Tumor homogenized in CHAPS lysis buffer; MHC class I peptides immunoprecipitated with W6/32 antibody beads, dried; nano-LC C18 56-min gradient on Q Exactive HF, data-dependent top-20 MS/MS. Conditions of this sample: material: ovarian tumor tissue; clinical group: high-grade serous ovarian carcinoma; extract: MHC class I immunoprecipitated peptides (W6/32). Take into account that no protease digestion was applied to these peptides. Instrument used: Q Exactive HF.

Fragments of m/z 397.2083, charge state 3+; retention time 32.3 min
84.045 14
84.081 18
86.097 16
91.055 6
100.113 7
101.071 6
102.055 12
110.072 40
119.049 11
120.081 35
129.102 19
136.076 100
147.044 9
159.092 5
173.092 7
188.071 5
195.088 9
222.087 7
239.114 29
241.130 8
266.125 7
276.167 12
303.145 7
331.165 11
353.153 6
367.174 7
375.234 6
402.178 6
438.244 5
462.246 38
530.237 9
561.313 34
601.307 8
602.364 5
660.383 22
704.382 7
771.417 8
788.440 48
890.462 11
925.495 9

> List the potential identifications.
#1 YTHQVVTRW (0.99)

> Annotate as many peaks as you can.
Imm-Q-NH3 84.045 | Imm-Q 101.071 | Imm-H 110.072 | Imm-Y 136.076 | Imm-W 159.092 | internal TH 239.114 | internal HQ 266.125 | internal THQ 367.174 | b3 402.178 | y3 462.246 | b4 530.237 | y4 561.313 | y5 660.383 | y6-NH3 771.417 | y6 788.440 | y7 925.495

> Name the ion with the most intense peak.
You are looking at Imm-Y at m/z 136.076, which corresponds to the immonium ion of tyrosine.